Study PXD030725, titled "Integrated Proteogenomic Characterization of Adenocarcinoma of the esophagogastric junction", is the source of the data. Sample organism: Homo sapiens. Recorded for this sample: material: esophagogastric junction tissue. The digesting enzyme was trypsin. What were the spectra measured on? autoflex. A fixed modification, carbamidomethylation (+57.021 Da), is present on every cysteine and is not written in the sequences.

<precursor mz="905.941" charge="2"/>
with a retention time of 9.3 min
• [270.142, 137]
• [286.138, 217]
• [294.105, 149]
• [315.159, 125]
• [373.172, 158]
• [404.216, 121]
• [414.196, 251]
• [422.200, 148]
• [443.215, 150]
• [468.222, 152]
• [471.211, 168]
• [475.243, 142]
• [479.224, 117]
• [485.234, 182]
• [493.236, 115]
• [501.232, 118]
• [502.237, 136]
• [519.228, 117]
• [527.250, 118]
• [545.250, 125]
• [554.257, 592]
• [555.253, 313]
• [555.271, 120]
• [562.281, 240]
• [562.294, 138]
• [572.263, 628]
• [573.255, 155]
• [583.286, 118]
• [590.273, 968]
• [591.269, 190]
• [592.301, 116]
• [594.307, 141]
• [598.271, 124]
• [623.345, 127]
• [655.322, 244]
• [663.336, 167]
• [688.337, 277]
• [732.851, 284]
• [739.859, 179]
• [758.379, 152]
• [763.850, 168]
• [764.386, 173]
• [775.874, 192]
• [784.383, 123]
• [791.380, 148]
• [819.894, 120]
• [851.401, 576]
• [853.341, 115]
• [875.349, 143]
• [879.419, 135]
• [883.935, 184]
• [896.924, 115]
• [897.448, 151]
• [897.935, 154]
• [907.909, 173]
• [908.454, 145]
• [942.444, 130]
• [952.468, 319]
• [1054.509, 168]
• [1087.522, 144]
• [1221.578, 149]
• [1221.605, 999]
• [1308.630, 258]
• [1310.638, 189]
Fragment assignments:
1221.605 y12
590.273 b7
572.263 b7-18
554.257 y11-17(2+)
851.401 y8
952.468 y9
1308.630 y13
414.196 b5-18
562.281 a7
775.874 y16-17(2+)
485.234 b6-18
764.386 y7
663.336 y6
468.222 y9-17(2+)
758.379 b9
270.142 int(PAT)
942.444 b11-18
784.383 y16(2+)
819.894 y17(2+)
527.250 y10(2+)
592.301 y5
896.924 parent-18(2+)
First choice: ATASTASPATTSTAQSTTR 99%
Modified residues: none | Molecular formula: C71H123N23O32 | Calculated monoisotopic mass: 1809.8704 Da | Explained intensity: 50% | Backbone bonds with an ion: 10 of 18 | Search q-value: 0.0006 | Protein match: Mucin-6 (MUC6, Q6W4X9) | Taxon: Homo sapiens | Neutral mass: 1809.867 Da